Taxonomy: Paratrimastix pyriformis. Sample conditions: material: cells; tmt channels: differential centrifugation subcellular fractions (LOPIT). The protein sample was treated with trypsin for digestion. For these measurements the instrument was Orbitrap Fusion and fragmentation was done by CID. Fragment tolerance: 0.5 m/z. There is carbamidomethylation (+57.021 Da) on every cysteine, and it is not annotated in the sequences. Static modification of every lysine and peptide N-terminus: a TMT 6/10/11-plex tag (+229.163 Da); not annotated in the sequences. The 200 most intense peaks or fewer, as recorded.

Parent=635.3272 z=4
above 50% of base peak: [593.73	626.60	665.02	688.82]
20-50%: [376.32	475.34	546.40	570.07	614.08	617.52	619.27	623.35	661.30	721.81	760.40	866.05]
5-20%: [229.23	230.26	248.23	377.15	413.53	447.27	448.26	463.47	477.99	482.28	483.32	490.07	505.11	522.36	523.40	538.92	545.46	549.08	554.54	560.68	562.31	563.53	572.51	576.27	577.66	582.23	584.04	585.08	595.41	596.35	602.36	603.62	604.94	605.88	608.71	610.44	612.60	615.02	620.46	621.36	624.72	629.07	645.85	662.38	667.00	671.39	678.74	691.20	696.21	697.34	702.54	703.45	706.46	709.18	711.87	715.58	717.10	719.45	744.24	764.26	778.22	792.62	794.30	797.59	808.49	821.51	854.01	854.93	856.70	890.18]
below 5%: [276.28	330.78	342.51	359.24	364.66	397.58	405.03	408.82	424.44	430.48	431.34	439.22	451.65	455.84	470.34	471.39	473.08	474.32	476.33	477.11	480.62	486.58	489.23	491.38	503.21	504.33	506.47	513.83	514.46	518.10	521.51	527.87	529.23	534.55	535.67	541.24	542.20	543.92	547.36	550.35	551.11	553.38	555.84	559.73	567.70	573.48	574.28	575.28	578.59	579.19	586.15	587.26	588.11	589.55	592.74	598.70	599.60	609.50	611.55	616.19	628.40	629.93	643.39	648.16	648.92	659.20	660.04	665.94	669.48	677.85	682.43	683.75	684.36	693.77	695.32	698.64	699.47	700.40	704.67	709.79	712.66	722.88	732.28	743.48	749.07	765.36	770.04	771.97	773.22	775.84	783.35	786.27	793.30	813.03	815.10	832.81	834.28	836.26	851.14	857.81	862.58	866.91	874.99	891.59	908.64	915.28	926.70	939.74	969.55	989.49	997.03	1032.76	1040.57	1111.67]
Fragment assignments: y1 +K (376.32), y2 +V (475.34), y3 +A (546.40), y5 +VD (760.40), y12++ (792.62), y13++ +F (866.05), y13+++ (577.66), b2 +NF (491.38), b3 +A (562.31), b5 +FV (808.49), b12+++ (570.07), b13++ +A (890.18), b13+++ (593.73), b14+++ +V (626.60), b15+++ +D (665.02), b16+++ +A (688.82), y10++ or y4 (661.30), y1 M+1 (377.15), y2 M+1 (476.33), y3 M+1 (547.36)
Best candidate: NFAFVFM[Oxidation]DTHDHAVDAVK
Match probability: 99%
Modified residues: oxidation on M7; Formula: C110[13C]8H174N26[15N]2O32S; Calculated mass: 2537.2779 Da; Matched intensity: 36%; Observed mass: 2537.280 Da